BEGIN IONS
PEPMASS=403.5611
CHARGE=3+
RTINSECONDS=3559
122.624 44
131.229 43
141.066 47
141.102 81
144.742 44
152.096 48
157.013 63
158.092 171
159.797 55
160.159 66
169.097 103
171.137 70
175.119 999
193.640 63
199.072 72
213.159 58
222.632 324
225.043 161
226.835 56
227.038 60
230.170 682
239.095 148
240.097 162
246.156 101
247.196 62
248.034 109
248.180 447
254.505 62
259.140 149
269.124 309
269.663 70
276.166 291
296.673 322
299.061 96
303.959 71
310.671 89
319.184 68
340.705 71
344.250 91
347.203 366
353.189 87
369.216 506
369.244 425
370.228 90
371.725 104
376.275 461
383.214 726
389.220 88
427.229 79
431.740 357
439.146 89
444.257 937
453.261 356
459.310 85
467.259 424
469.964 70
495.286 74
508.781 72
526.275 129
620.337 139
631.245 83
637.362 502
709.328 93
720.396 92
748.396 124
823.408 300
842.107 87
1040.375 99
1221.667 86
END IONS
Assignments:
- y1, 175.119
- y2, 276.166
- y3, 347.203
- y4, 444.257
- y4++, 222.632
- y8, 823.408
- b1++, 193.640
- b4, 637.362
- b4++, 319.184
- b5++, 383.214
- b6++, 431.740
- b7++, 467.259
- y1-NH3, 158.092
- y2-NH3, 259.140
- y4-NH3, 427.229
- y7-NH3, 709.328
- b4-NH3, 620.337
- b4-NH3++, 310.671
- b5-NH3, 748.396
- b8-H2O++, 508.781
- internal PA-CO, 141.102
- internal PA, 169.097
- intact tag, 230.170
Plausible peptides: {"[+229.1629]-RPD[-18.0106]GQPATR": "85%"}
Chemical formula: C48[13C]4H86N17[15N]O15
Monoisotopic mass: 1207.6625 Da
Explained intensity: 54%
Cleavages seen: 6 of 8
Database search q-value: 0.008
Protein: Basement membrane-specific heparan sulfate proteoglycan core protein (HSPG2, P98160)
Protein's organism: Homo sapiens
Residues the ladder does not order: P2-G4

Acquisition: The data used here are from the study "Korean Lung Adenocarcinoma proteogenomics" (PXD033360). Species: Homo sapiens. Digest: trypsin. Instrument used: Q Exactive. Fragmentation used: HCD.